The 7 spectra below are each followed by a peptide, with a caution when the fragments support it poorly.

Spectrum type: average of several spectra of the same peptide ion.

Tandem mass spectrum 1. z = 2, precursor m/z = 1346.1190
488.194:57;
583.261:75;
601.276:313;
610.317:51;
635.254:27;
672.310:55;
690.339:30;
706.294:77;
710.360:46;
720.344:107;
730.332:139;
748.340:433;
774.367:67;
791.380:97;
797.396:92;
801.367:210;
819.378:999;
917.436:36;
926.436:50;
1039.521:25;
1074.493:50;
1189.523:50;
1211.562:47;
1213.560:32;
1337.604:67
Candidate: SAAEELFAPSADGSFGDLESTYEAVK (prob. 0.90)
Mods: none; Molecular formula: C118H175N27O45; Monoisotopic mass: 2690.2235 Da
Peak labels:
488.194:57 b5;
583.261:75 b6-H2O;
601.276:313 b6;
610.317:51 ?;
635.254:27 ?;
672.310:55 ?;
690.339:30 ?;
706.294:77 ?;
710.360:46 y6;
720.344:107 a7;
730.332:139 b7-H2O;
748.340:433 b7;
774.367:67 ?;
791.380:97 a8;
797.396:92 y7;
801.367:210 b8-H2O;
819.378:999 b8;
917.436:36 ?;
926.436:50 y8;
1039.521:25 y9;
1074.493:50 b11;
1189.523:50 b12;
1211.562:47 y11;
1213.560:32 ?;
1337.604:67 precursor-NH3(2+)

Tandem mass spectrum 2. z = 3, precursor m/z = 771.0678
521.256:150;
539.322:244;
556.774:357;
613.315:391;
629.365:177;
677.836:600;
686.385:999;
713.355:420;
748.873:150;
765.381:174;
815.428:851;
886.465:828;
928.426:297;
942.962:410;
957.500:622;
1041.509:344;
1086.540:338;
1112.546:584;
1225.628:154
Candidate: SLTSSHSDLLALEAAEGNNILR (prob. 0.90)
Mods: none; Molecular formula: C97H163N29O36; Monoisotopic mass: 2310.1816 Da
Peak labels:
521.256:150 b10(2+);
539.322:244 ?;
556.774:357 b11(2+);
613.315:391 b12(2+);
629.365:177 y5;
677.836:600 b13(2+);
686.385:999 y6;
713.355:420 b14(2+);
748.873:150 b15(2+);
765.381:174 precursor-NH3(3+);
815.428:851 y7;
886.465:828 y8;
928.426:297 b9;
942.962:410 ?;
957.500:622 y9;
1041.509:344 b10;
1086.540:338 y10;
1112.546:584 b11;
1225.628:154 b12

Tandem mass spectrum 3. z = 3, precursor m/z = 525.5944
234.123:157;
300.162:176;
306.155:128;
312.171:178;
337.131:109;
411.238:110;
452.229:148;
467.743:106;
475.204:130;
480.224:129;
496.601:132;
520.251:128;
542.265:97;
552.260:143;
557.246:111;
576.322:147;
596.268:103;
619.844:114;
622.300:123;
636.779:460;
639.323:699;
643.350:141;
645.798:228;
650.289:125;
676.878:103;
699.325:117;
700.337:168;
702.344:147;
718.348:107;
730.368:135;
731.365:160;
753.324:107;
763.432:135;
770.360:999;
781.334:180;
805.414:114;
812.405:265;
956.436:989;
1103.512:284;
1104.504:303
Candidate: TALWFWMNNVHR (prob. 0.99)
Mods: none; Molecular formula: C74H103N21O16S; Monoisotopic mass: 1573.7612 Da; Protein: Endochitinase A (CHIA, P29022); Species: Zea mays
Peak labels:
234.123:157 ?;
300.162:176 internal-LW;
306.155:128 ?;
312.171:178 y2;
337.131:109 ?;
411.238:110 y3;
452.229:148 ?;
467.743:106 ?;
475.204:130 ?;
480.224:129 ?;
496.601:132 ?;
520.251:128 ?;
542.265:97 ?;
552.260:143 y8(2+);
557.246:111 ?;
576.322:147 ?;
596.268:103 ?;
619.844:114 ?;
622.300:123 y5-NH3;
636.779:460 y9-NH3(2+);
639.323:699 y5;
643.350:141 ?;
645.798:228 ?;
650.289:125 ?;
676.878:103 ?;
699.325:117 ?;
700.337:168 ?;
702.344:147 ?;
718.348:107 ?;
730.368:135 ?;
731.365:160 ?;
753.324:107 y6-NH3;
763.432:135 ?;
770.360:999 y6;
781.334:180 ?;
805.414:114 b6;
812.405:265 ?;
956.436:989 y7;
1103.512:284 y8;
1104.504:303 y8 isotope

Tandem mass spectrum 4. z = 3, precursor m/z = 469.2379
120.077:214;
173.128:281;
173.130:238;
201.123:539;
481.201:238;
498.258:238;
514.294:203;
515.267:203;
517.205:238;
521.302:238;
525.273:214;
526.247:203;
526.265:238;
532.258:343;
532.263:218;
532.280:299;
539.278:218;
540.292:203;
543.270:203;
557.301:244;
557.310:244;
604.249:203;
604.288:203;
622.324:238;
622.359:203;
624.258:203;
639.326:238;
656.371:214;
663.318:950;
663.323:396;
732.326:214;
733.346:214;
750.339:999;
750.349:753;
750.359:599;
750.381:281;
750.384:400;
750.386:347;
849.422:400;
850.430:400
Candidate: SLIDQVSMQQEK (prob. 0.90)
Mods: none; Molecular formula: C58H100N16O22S; Monoisotopic mass: 1404.6919 Da
Peak labels:
120.077:214 ?;
173.128:281 a2;
173.130:238 ?;
201.123:539 b2;
481.201:238 ?;
498.258:238 ?;
514.294:203 ?;
515.267:203 ?;
517.205:238 internal-MQQE;
521.302:238 ?;
525.273:214 ?;
526.247:203 ?;
526.265:238 ?;
532.258:343 ?;
532.263:218 ?;
532.280:299 y4;
539.278:218 b5-H2O;
540.292:203 ?;
543.270:203 ?;
557.301:244 b5;
557.310:244 ?;
604.249:203 ?;
604.288:203 ?;
622.324:238 ?;
622.359:203 ?;
624.258:203 ?;
639.326:238 b6-NH3;
656.371:214 b6;
663.318:950 y5;
663.323:396 ?;
732.326:214 y6-H2O;
733.346:214 ?;
750.339:999 ?;
750.349:753 y6;
750.359:599 ?;
750.381:281 ?;
750.384:400 ?;
750.386:347 ?;
849.422:400 y7;
850.430:400 y7 isotope

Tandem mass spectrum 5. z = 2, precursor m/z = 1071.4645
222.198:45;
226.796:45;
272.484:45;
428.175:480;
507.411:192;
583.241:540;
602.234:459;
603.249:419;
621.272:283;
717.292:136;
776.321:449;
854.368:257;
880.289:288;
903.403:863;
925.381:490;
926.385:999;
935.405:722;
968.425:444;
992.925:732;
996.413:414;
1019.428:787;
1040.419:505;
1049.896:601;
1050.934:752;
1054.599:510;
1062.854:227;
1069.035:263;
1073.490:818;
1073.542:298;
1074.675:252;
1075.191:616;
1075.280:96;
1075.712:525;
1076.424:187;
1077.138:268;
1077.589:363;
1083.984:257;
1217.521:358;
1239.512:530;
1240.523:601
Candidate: SADTAEAAHAAENGPQDTEEK (prob. 0.90)
Mods: none; Molecular formula: C85H132N26O39; Monoisotopic mass: 2140.9145 Da
Peak labels:
222.198:45 ?;
226.796:45 ?;
272.484:45 ?;
428.175:480 b5-H2O;
507.411:192 ?;
583.241:540 ?;
602.234:459 ?;
603.249:419 y5-H2O;
621.272:283 y5;
717.292:136 b8;
776.321:449 ?;
854.368:257 b9;
880.289:288 ?;
903.403:863 y8;
925.381:490 b10;
926.385:999 y18-NH3(2+);
935.405:722 ?;
968.425:444 a11;
992.925:732 ?;
996.413:414 b11;
1019.428:787 y20-NH3(2+);
1040.419:505 ?;
1049.896:601 ?;
1050.934:752 ?;
1054.599:510 ?;
1062.854:227 ?;
1069.035:263 ?;
1073.490:818 ?;
1073.542:298 ?;
1074.675:252 ?;
1075.191:616 ?;
1075.280:96 ?;
1075.712:525 ?;
1076.424:187 ?;
1077.138:268 ?;
1077.589:363 ?;
1083.984:257 ?;
1217.521:358 y11;
1239.512:530 b13;
1240.523:601 b13 isotope

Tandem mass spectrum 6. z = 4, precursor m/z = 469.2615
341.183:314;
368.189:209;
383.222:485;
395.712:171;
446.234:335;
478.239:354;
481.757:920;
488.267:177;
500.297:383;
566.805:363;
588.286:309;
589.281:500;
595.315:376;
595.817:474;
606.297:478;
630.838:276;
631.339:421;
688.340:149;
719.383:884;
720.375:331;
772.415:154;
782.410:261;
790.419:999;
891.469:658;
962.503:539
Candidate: SLSLVNAGGIATAIQHHGK (prob. 0.99)
Mods: none; Molecular formula: C81H136N26O25; Monoisotopic mass: 1873.0170 Da
Peak labels:
341.183:314 y3;
368.189:209 ?;
383.222:485 b4-H2O;
395.712:171 y7(2+);
446.234:335 y8(2+);
478.239:354 y4;
481.757:920 y9(2+);
488.267:177 ?;
500.297:383 b5;
566.805:363 y11(2+);
588.286:309 ?;
589.281:500 y5-NH3;
595.315:376 y12(2+);
595.817:474 y12(2+) isotope;
606.297:478 y5;
630.838:276 y13(2+);
631.339:421 y13(2+) isotope;
688.340:149 ?;
719.383:884 y6;
720.375:331 y6 isotope;
772.415:154 ?;
782.410:261 ?;
790.419:999 y7;
891.469:658 y8;
962.503:539 y9

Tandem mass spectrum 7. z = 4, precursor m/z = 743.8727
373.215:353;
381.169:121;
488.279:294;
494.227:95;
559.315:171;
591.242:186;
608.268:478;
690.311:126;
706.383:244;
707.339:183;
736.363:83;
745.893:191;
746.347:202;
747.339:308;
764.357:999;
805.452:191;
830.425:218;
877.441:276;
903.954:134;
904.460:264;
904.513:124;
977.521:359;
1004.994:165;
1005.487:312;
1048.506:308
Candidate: QHEVNVGISN[Deamidated]SFGFGGHNSVVVFAPFKP (prob. 0.80); QHEVNVGISNSFGFGGHN[Deamidated]SVVVFAPFKP (prob. 0.10)
Same sequence; the site is what is uncertain.
Peak labels, taking the likeliest candidate:
373.215:353 y3-H2O;
381.169:121 ?;
488.279:294 y4;
494.227:95 b4;
559.315:171 y5;
591.242:186 b5-NH3;
608.268:478 b5;
690.311:126 b20(3+);
706.383:244 y6;
707.339:183 b6;
736.363:83 a7;
745.893:191 ?;
746.347:202 b7-H2O;
747.339:308 b7-NH3;
764.357:999 b7;
805.452:191 y7;
830.425:218 y16(2+);
877.441:276 b8;
903.954:134 y17(2+);
904.460:264 y17(2+) isotope;
904.513:124 y8;
977.521:359 ?;
1004.994:165 y19(2+);
1005.487:312 y19(2+) isotope;
1048.506:308 y20(2+)

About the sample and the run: The sample was prepared from Zea mays. Fragmented by CID.